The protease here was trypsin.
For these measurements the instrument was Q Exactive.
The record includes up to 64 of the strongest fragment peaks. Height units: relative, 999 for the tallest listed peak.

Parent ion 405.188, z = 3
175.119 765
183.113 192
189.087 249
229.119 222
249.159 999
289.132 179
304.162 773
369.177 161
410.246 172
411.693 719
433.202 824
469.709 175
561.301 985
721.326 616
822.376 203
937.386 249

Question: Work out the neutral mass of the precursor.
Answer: Applying (m/z − 1.00728) × 3 yields 1212.542 Da.

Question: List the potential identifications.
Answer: YLDTC[Carbamidomethyl]KEER (0.99)

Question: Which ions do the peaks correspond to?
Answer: y1 (175.119), internal LD (229.119), a2 (249.159), internal C[Carbamidomethyl]K (289.132), y2 (304.162), y6^2+ (411.693), y3 (433.202), y4 (561.301), y5 (721.326), y6 (822.376), y7 (937.386)